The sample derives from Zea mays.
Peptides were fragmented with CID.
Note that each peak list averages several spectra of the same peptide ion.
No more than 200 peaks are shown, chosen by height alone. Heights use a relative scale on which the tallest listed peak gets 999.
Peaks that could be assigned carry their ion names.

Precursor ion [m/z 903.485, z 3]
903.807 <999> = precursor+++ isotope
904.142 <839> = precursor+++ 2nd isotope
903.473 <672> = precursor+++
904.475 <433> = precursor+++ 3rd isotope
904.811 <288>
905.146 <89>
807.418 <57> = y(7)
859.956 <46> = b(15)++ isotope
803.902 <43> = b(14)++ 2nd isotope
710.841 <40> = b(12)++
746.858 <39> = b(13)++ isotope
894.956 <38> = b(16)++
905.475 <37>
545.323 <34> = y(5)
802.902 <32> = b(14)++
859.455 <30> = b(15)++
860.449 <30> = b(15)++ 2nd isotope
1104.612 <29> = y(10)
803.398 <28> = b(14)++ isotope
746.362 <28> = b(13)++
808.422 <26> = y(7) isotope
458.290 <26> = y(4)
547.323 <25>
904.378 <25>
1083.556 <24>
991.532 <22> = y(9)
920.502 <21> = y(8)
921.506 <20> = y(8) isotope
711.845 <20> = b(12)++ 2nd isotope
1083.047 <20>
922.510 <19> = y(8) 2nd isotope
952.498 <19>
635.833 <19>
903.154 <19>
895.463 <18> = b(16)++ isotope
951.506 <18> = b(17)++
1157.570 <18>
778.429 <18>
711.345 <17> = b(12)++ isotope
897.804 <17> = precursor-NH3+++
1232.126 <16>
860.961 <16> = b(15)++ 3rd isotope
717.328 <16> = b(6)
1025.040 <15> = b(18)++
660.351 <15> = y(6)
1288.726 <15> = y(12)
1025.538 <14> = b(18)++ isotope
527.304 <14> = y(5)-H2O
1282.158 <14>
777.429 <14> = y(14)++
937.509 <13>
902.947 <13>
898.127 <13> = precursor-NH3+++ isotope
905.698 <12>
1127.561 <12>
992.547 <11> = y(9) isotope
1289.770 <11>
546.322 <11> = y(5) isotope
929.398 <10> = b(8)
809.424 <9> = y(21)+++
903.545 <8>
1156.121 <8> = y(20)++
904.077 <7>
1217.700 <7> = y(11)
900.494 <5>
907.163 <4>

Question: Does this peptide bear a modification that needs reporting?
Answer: No, none to report.

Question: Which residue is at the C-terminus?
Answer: Lysine, K.

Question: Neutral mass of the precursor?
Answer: 2707.433 Da, from (m/z − 1.00728) × 3.

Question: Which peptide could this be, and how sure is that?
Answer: NPADYRPDIIHQALLAIFDSPLTK, probability 0.99